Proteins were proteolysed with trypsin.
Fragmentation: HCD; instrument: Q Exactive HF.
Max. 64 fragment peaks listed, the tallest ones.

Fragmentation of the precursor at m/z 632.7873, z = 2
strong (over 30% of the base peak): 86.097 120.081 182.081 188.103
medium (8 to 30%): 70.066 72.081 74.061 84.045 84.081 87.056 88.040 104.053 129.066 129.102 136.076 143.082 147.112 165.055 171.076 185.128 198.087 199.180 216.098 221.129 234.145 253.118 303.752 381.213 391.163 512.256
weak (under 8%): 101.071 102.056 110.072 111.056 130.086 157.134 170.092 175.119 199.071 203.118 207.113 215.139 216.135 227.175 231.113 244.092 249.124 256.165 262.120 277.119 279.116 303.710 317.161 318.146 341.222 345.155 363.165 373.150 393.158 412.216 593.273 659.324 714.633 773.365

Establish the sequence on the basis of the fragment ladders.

Given a precursor m/z of 632.7873 and a charge of 2+, the neutral mass equals 1263.560 Da.

The y series goes from the C-terminus, and its starting value is water plus a proton (19.018):
y1 147.112: +128.094 = K
y2 234.145: +87.033 = S
y3 381.213: +147.068 = F
y4 512.256: +131.043 = M
y5 659.324: +147.068 = F
y6 773.365: +114.041 = N
End of the y ladder to MH+: 491.20 = a gap, not read here

Beginning at a proton (1.007), read the b ions from the N-terminus:
b2 216.098: +215.091 = maybe N + T, or Q + S; order not shown
b3 363.165: +147.067 = F

Given the precursor mass, the b ion at 363.165 and the y ion at 773.365 break bonds that are 129.04 apart: E

What the steps support is [215.091]FENFMFSK; they leave the rest open.

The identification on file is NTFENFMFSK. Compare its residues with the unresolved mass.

215.091 = NT (calculated 215.091)
Calculated mass 1263.559 Da; observed 1263.560 Da.

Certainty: 0.99
Marked peaks:
74.061: imm T
84.045: imm E-H2O
84.081: imm K-NH3
87.056: a(1)
102.056: imm E
104.053: imm M
120.081: imm F
129.102: y(1)-H2O
130.086: y(1)-NH3
147.112: y(1)
188.103: a(2)
198.087: b(2)-H2O
199.071: b(2)-NH3
216.098: b(2)
216.135: y(2)-H2O
234.145: y(2)
345.155: b(3)-H2O
363.165: b(3)
373.150: int(FEN-H2O)
381.213: y(3)
391.163: int(FEN)
393.158: int(NFM)
512.256: y(4)
659.324: y(5)
773.365: y(6)